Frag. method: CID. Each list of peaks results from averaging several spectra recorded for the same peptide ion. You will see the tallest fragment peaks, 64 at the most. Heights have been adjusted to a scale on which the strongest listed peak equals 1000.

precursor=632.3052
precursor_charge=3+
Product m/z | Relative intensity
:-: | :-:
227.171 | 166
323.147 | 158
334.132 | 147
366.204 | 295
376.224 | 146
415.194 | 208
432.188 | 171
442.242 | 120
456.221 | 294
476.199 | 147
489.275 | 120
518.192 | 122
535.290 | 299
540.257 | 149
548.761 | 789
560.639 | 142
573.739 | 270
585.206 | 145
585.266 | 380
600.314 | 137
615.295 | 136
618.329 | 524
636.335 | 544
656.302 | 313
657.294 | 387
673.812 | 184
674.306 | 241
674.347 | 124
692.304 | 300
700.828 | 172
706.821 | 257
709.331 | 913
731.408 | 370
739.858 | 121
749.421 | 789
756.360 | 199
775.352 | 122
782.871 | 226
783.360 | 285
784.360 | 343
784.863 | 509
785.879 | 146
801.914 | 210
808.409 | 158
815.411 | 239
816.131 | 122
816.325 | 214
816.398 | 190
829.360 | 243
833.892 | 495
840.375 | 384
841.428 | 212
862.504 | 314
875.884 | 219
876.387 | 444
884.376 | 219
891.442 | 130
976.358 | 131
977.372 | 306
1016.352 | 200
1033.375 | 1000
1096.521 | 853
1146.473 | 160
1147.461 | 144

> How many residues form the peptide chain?
17 residues long.

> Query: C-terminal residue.
Arginine (R).

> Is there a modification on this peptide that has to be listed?
Yes, report carbamidomethylation on C10 and carbamidomethylation on C11.

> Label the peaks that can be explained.
mz,ion
456.221,y4+
585.266,y5+ +E
656.302,y6+ +A
816.325,y7+ +C[Carbamidomethyl]
976.358,y8+ +C[Carbamidomethyl]
1033.375,y9+ +G
1146.473,y10+ +I
573.739,y10++
323.147,b3+ +HAN
535.290,b5+ +LV
636.335,b6+ +T
749.421,b7+ +L
862.504,b8+ +I
1016.352,y9-NH3+
618.329,b6-H2O+
731.408,b7-H2O+
366.204,b7-H2O++
783.360,b15-H2O++
1147.461,y10+ M+1

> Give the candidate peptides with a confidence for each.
{"HANLVTLIGC[Carbamidomethyl]C[Carbamidomethyl]AEGSHR": "confident"}

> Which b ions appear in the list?
b3, b5, b6, b7 and b8.

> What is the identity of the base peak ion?
The ion y9+ gives the peak at m/z 1033.375; it corresponds to the last 9 residues (GCCAEGSHR), charge 1+.

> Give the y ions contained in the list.
y4, y5, y6, y7, y8, y9 and y10.

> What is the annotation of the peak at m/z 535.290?
At m/z 535.290: b5+, corresponding to the first 5 residues (HANLV), charge 1+.